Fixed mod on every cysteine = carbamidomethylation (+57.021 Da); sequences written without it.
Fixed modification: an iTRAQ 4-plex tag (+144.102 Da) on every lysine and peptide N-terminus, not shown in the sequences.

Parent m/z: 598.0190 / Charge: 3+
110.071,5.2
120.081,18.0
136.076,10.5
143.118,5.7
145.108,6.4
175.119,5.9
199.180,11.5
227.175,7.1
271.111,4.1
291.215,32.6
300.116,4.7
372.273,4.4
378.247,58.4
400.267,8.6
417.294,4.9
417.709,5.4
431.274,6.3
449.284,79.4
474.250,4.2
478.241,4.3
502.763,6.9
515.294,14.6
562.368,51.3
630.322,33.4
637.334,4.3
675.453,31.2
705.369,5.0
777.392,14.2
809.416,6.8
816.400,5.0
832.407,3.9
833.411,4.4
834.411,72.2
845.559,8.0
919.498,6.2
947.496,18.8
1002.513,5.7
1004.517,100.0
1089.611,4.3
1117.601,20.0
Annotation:
120.081: imm. F
145.108: whole tag
199.180: IL-CO internal
227.175: IL internal
291.215: y1
372.273: a3
378.247: y2
400.267: b3
431.274: y3-H2O
449.284: y3
515.294: b4
562.368: y4
630.322: b5
675.453: y5
777.392: b6
816.400: b7-H2O
834.411: b7
845.559: y7
919.498: a8
947.496: b8
1004.517: b9
1089.611: a10
1117.601: b10
First choice: VGVDDFGLGILLASK
Reliability: 99%
Modified residues: only the fixed ones | Chemical formula: C77[13C]6H138N18[15N]2O23 | Monoisotopic mass: 1791.0386 Da | Error: -1.9 ppm | Explained intensity: 87% | Bond coverage: 12 of 14 | Precursor neutral mass: 1791.035 Da | Residues the ladder does not order: V1-V3

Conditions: The sample comes from Mus musculus. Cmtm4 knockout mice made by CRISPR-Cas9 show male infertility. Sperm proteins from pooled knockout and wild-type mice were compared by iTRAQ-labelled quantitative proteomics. Experimental condition: material: sperm; itraq mix: Cmtm4 knockout and wild type. Proteolysis was carried out with trypsin. Which instrument? Q Exactive.